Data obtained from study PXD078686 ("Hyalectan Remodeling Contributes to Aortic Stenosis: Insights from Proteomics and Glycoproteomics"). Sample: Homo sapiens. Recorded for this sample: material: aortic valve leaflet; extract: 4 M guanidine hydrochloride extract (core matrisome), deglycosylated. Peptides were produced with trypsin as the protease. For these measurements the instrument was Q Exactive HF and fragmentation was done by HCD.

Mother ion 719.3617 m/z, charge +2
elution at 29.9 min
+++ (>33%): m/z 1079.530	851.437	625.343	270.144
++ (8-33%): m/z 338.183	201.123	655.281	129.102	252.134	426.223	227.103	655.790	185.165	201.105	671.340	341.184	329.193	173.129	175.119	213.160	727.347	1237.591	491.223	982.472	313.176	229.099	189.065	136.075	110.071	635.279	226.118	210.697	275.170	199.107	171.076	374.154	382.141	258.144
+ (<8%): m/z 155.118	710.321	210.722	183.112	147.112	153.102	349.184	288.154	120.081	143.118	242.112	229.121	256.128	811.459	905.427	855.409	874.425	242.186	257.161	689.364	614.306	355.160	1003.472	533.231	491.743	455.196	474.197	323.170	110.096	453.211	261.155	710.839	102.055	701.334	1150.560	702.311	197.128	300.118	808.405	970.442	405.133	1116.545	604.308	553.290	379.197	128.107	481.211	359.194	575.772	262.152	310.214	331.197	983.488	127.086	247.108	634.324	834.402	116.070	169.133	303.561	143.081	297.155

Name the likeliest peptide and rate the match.
VTSAPMPEPQAPGR - 0.99

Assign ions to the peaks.
175.119 y1+, 329.193 y3+, 625.343 y6+, 851.437 y8+, 426.223 y8++, 982.472 y9+, 491.743 y9++, 1079.530 y10+, 1150.560 y11+, 1237.591 y12+, 201.123 b2+, 288.154 b3+, 359.194 b4+, 834.402 y8-NH3+, 183.112 b2-H2O+, 270.144 b3-H2O+, 341.184 b4-H2O+, 173.129 a2+, 331.197 a4+, 710.839 precursor-NH3++, 199.107 int PE-CO, 201.105 int PM-CO, 226.118 int PQ, 227.103 int PE, 229.099 int PM, 256.128 int SAP, 297.155 int PQA, 355.160 int EPQ, 455.196 int PMPE, 102.055 immonium E